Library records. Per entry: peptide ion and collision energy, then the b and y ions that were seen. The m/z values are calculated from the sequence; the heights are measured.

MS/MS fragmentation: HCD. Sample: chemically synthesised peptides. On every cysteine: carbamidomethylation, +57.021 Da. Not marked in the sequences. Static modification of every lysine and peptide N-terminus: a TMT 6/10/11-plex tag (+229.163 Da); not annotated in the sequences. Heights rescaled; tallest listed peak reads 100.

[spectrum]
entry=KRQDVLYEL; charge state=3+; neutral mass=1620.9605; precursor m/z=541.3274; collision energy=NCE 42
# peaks
mass_to_charge:132.102 | I:17.0 | ion:y1
mass_to_charge:372.268 | I:3.0 | ion:b2^2
mass_to_charge:436.298 | I:2.0 | ion:b3^2
mass_to_charge:493.811 | I:100.0 | ion:b4^2
mass_to_charge:543.345 | I:34.0 | ion:b5^2
mass_to_charge:599.887 | I:25.0 | ion:b6^2
mass_to_charge:681.419 | I:6.0 | ion:b7^2
mass_to_charge:745.940 | I:2.0 | ion:b8^2
mass_to_charge:986.615 | I:1.0 | ion:b4

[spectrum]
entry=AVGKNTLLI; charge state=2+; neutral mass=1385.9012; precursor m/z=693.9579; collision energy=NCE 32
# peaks
mass_to_charge:245.186 | I:2.0 | ion:y2
mass_to_charge:301.207 | I:13.0 | ion:b1
mass_to_charge:400.276 | I:9.0 | ion:b2
mass_to_charge:407.781 | I:4.0 | ion:b4^2
mass_to_charge:457.297 | I:1.0 | ion:b3
mass_to_charge:464.803 | I:7.0 | ion:b5^2
mass_to_charge:515.326 | I:31.0 | ion:b6^2
mass_to_charge:571.869 | I:90.0 | ion:b7^2
mass_to_charge:628.411 | I:100.0 | ion:b8^2
mass_to_charge:987.640 | I:5.0 | ion:y7
mass_to_charge:1086.708 | I:4.0 | ion:y8

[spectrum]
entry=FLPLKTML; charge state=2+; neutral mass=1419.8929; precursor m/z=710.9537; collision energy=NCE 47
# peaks
mass_to_charge:377.239 | I:100.0 | ion:b1
mass_to_charge:490.323 | I:41.0 | ion:b2
mass_to_charge:529.362 | I:4.0 | ion:b5^2
mass_to_charge:587.375 | I:4.0 | ion:b3
mass_to_charge:700.460 | I:4.0 | ion:b4
mass_to_charge:721.448 | I:11.0 | ion:y4
mass_to_charge:834.532 | I:2.0 | ion:y5
mass_to_charge:931.585 | I:12.0 | ion:y6
mass_to_charge:1044.669 | I:1.0 | ion:y7

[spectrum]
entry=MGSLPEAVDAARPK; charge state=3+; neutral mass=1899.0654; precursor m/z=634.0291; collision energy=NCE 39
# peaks
mass_to_charge:237.168 | I:7.0 | ion:y2^2
mass_to_charge:315.218 | I:3.0 | ion:y3^2
mass_to_charge:350.737 | I:3.0 | ion:y4^2
mass_to_charge:361.211 | I:16.0 | ion:b1
mass_to_charge:376.276 | I:19.0 | ion:y1
mass_to_charge:386.256 | I:100.0 | ion:y5^2
mass_to_charge:418.232 | I:9.0 | ion:b2
mass_to_charge:473.328 | I:73.0 | ion:y2
mass_to_charge:505.264 | I:39.0 | ion:b3
mass_to_charge:528.822 | I:20.0 | ion:y8^2
mass_to_charge:593.343 | I:4.0 | ion:y9^2
mass_to_charge:618.348 | I:68.0 | ion:b4
mass_to_charge:641.869 | I:50.0 | ion:y10^2
mass_to_charge:698.411 | I:9.0 | ion:y11^2
mass_to_charge:714.379 | I:14.0 | ion:b12^2
mass_to_charge:715.401 | I:2.0 | ion:b5
mass_to_charge:741.927 | I:4.0 | ion:y12^2
mass_to_charge:770.438 | I:15.0 | ion:y13^2
mass_to_charge:771.504 | I:13.0 | ion:y5
mass_to_charge:844.444 | I:22.0 | ion:b6
mass_to_charge:915.481 | I:13.0 | ion:b7
mass_to_charge:985.599 | I:5.0 | ion:y7
mass_to_charge:1014.549 | I:5.0 | ion:b8
mass_to_charge:1056.636 | I:4.0 | ion:y8
mass_to_charge:1129.576 | I:11.0 | ion:b9
mass_to_charge:1185.679 | I:3.0 | ion:y9
mass_to_charge:1282.732 | I:17.0 | ion:y10